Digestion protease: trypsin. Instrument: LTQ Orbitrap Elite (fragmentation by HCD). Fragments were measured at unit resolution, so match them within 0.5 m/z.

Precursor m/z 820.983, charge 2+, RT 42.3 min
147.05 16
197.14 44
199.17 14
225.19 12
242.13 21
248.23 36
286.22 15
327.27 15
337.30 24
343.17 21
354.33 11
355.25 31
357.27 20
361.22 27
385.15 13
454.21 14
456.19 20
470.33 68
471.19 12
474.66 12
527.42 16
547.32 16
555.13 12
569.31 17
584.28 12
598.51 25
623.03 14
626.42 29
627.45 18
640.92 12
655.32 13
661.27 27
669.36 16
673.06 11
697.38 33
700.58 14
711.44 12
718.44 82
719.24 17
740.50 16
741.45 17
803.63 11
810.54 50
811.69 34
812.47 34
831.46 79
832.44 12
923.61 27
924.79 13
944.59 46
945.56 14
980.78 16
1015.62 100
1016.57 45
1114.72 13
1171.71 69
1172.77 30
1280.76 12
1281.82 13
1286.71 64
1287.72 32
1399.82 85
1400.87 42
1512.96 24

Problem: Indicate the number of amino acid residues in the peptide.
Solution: 16 amino acid residues.

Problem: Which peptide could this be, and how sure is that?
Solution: {"KIIDGVAILGNGELTK": 0.99}

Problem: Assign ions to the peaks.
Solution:
y1: 147.05
b2-NH3: 225.19
b2: 242.13
y2: 248.23
a3: 327.27
b3-H2O: 337.30
y3-H2O: 343.17
b3: 355.25
y3: 361.22
b4: 470.33
b4 iso1: 471.19
b5: 527.42
y5: 547.32
a6: 598.51
b6: 626.42
b13++: 640.92
y6: 661.27
b7: 697.38
y14++: 700.58
y7: 718.44
b8: 810.54
y8: 831.46
y8 iso1: 832.44
b9: 923.61
b9 iso1: 924.79
y9: 944.59
y9 iso1: 945.56
b10: 980.78
y10: 1015.62
y10 iso1: 1016.57
y11: 1114.72
y12: 1171.71
y12 iso1: 1172.77
b13: 1280.76
y13: 1286.71
y13 iso1: 1287.72
y14: 1399.82
y14 iso1: 1400.87
y15: 1512.96

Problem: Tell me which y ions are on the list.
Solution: y1, y2, y3, y5, y6, y7, y8, y9, y10, y11, y12, y13, y14 and y15.

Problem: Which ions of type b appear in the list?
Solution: b2, b3, b4, b5, b6, b7, b8, b9, b10 and b13.